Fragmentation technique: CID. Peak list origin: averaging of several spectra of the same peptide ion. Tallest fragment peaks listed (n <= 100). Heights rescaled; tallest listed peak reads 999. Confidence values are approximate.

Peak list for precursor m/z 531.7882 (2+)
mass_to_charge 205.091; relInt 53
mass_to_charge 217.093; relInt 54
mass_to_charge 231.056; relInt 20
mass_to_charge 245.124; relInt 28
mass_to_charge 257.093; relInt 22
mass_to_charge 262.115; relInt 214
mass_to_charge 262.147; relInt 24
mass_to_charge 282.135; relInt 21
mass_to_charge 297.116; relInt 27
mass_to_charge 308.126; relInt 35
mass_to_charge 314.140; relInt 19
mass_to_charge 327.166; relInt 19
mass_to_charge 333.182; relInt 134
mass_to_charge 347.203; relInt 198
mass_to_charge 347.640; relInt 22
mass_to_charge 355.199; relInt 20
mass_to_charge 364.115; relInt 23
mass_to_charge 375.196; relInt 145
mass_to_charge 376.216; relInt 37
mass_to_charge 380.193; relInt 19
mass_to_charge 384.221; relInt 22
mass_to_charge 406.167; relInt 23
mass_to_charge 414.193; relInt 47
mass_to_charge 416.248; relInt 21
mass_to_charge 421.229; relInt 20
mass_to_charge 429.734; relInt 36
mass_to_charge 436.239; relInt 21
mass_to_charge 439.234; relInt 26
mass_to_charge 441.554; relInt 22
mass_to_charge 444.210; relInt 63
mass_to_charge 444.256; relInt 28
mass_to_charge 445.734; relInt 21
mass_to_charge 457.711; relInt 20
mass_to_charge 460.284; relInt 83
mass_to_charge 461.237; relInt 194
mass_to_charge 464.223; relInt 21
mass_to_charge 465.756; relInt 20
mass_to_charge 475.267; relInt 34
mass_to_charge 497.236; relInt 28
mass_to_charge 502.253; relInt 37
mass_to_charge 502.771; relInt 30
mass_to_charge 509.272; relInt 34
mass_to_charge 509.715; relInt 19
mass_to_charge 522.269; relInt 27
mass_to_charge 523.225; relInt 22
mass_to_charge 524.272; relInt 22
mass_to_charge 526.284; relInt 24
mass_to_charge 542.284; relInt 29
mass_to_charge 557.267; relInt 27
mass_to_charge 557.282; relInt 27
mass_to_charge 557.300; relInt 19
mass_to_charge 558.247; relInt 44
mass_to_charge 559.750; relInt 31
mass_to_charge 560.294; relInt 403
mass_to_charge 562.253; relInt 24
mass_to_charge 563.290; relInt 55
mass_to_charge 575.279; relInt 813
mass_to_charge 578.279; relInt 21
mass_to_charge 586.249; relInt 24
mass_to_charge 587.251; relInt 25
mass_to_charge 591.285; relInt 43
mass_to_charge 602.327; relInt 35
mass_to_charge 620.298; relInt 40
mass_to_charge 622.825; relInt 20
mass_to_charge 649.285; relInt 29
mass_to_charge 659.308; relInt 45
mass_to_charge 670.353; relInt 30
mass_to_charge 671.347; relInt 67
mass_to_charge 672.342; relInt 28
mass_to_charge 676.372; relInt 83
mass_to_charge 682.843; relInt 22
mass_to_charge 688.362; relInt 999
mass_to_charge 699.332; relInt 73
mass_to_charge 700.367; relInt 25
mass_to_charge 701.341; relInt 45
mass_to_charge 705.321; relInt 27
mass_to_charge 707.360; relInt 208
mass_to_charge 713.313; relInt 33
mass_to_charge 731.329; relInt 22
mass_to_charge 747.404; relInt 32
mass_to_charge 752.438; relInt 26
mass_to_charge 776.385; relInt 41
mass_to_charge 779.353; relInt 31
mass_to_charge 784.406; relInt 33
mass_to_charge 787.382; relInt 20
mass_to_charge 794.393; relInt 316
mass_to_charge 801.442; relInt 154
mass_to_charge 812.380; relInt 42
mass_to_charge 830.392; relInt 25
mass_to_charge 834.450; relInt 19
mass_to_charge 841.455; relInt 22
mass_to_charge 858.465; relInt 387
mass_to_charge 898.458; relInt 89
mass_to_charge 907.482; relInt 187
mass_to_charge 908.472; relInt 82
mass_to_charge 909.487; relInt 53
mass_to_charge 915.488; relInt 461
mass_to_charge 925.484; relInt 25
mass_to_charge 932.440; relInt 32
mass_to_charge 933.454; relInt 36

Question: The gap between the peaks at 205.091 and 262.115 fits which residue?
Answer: Difference 57.024, in line with glycine (G) (residue mass 57.021).

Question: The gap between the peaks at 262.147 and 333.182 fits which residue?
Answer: gap=71.035; residue=alanine (A); residue mass=71.037

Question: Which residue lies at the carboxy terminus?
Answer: Residue: arginine (R).

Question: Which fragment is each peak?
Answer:
262.147,y2 +SR
333.182,y3 +A
461.237,y4 +Q
575.279,y5 +N
688.362,y6 +L
858.465,y8 +GL
429.734,y8²⁺
915.488,y9 +G
205.091,b2 +FG
262.115,b3 +G
375.196,b4 +L
602.327,b6 +LN
245.124,y2-NH3
444.210,y4-NH3
557.267,y5-H2O
558.247,y5-NH3
670.353,y6-H2O
421.229,y8-NH3²⁺
898.458,y9-NH3
347.203,a4
314.140,NQA internal

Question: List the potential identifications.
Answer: FGGLLNQASR
Probability correct: 99%

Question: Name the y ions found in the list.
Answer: y2, y3, y4, y5, y6, y8 and y9.

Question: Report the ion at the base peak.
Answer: The ion y6 gives the peak at m/z 688.362; it corresponds to the last 6 residues (LNQASR), charge 1+.

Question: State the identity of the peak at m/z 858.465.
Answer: At m/z 858.465: y8, corresponding to the last 8 residues (GLLNQASR), charge 1+.

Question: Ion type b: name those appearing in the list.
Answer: b2, b3, b4 and b6.